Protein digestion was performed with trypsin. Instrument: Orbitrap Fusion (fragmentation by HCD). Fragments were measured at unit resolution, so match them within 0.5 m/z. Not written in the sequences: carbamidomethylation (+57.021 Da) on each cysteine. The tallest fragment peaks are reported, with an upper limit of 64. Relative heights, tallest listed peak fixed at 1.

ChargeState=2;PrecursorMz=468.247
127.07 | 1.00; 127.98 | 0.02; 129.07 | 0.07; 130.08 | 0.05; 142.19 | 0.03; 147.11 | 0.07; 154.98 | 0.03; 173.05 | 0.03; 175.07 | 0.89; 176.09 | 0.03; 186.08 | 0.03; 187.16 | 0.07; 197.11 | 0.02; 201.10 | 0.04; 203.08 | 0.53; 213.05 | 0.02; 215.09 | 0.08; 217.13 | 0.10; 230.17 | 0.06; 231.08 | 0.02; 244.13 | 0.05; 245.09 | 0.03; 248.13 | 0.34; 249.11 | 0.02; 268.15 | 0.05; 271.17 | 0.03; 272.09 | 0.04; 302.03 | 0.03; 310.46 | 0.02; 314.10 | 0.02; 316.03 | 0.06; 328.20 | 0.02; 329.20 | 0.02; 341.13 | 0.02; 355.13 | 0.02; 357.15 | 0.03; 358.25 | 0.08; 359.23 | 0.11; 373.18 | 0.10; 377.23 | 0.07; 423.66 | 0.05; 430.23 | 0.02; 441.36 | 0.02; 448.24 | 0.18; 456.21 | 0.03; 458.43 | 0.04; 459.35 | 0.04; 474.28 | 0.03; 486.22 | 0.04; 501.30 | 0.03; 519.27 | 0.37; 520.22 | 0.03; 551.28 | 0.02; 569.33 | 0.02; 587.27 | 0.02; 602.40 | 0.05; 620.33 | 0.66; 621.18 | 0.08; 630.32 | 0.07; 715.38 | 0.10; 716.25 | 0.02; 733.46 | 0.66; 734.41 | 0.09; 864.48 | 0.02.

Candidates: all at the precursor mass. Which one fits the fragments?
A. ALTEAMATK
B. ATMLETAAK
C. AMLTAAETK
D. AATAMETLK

Candidate C: AMLTAAETK.

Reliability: 99%
Explained peaks:
- y1, 147.11
- y2, 248.13
- y3, 377.23
- y4, 448.24
- y5, 519.27
- y6, 620.33
- y7, 733.46
- y8, 864.48
- b2, 203.08
- y1-H2O, 129.07
- y2-H2O, 230.17
- y3-H2O, 359.23
- y4-H2O, 430.23
- y5-H2O, 501.30
- y6-H2O, 602.40
- y7-H2O, 715.38
- y7-H2O++, 358.25
- a2, 175.07
- y5 M+1, 520.22
- y6 M+1, 621.18
- y7-H2O M+1, 716.25
- y7 M+1, 734.41